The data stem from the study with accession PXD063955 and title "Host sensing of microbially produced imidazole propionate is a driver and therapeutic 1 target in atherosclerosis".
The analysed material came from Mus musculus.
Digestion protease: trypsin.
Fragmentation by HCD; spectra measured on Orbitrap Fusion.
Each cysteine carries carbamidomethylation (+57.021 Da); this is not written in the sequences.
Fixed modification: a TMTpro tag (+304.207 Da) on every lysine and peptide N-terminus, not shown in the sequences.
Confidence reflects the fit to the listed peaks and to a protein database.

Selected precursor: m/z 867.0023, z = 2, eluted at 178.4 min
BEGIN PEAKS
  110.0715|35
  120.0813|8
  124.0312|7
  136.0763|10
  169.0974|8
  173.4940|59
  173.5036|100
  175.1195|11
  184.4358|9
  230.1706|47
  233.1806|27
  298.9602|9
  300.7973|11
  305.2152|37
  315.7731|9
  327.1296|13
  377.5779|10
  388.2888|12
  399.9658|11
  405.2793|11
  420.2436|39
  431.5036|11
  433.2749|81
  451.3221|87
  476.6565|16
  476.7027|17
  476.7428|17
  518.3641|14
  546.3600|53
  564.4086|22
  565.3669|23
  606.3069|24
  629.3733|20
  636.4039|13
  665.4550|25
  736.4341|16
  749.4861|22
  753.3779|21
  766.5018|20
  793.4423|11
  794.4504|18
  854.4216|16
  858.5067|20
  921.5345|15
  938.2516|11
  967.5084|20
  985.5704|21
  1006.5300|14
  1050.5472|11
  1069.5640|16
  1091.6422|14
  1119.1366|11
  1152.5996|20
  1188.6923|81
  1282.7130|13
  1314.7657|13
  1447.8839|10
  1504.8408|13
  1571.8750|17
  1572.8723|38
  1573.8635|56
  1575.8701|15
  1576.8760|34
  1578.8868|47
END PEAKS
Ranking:
1. DGEFTLTTLK	high, 99%
Modifications: only the fixed ones; Share of listed intensity explained: 21%; Bonds covered: 8 of 9; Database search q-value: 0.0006; Observed mass: 1731.990 Da; Order taken from the database: G2-E3
Peaks accounted for: 451.3221 -> y1 +K, 564.4086 -> y2 +L, 665.4550 -> y3 +T, 766.5018 -> y4 +T, 420.2436 -> b1 +D, 606.3069 -> b3 +GE, 753.3779 -> b4 +F, 854.4216 -> b5 +T, 967.5084 -> b6 +L, 1050.5472 -> b7-H2O, 120.0813 -> immonium F, 305.2152 -> whole tag